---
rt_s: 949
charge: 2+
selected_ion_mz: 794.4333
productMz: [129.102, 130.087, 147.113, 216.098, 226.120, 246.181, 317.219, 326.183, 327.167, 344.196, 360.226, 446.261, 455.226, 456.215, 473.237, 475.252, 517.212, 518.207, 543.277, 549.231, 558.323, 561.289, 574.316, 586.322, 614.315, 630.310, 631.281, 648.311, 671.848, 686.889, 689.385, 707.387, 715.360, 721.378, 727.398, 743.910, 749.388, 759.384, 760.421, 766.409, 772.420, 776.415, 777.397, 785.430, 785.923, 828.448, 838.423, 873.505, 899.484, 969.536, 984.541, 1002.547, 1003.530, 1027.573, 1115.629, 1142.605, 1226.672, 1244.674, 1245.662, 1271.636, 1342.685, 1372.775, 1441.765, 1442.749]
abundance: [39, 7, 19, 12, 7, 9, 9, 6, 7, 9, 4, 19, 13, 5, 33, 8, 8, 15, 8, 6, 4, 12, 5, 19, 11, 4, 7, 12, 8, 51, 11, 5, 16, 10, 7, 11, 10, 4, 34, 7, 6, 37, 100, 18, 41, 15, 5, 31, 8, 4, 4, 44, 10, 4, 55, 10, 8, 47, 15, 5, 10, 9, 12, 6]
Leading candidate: TNKELEIAKDEAVK
Posterior probability: 99%
Modifications: none | Molecular formula: C68H118N18O25 | Monoisotopic mass: 1586.8516 Da | Precursor mass error: +0.3 ppm | Bond coverage: 13 of 13 | Precursor neutral mass: 1586.852 Da | Order not fixed by the main ion series: none
Fragment ions:
147.11 y1
246.18 y2
317.22 y3
446.26 y4
561.29 y5
689.39 y6
760.42 y7
873.51 y8
1002.55 y9
1115.63 y10
558.32 y10²⁺
1244.67 y11
1372.78 y12
686.89 y12²⁺
743.91 y13²⁺
216.10 b2
344.20 b3
473.24 b4
586.32 b5
715.36 b6
828.45 b7
899.48 b8
1027.57 b9
1142.61 b10
1342.69 b12
671.85 b12²⁺
1441.77 b13
721.38 b13²⁺
129.10 y1-H2O
130.09 y1-NH3
543.28 y5-H2O
984.54 y9-H2O
1226.67 y11-H2O
326.18 b3-H2O
327.17 b3-NH3
455.23 b4-H2O
785.43 precursor-H2O²⁺
785.92 precursor-NH3²⁺

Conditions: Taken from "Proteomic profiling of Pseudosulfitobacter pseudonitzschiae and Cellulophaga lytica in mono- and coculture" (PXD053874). The study's record names Cellulophaga lytica and Pseudosulfitobacter pseudonitzschiae. Sample conditions: material: cells from agar colonies; medium: RMAR agar (1.2% agar). Digestion enzyme: trypsin. Fragmentation was carried out by HCD, with Orbitrap Exploris 480 as the instrument.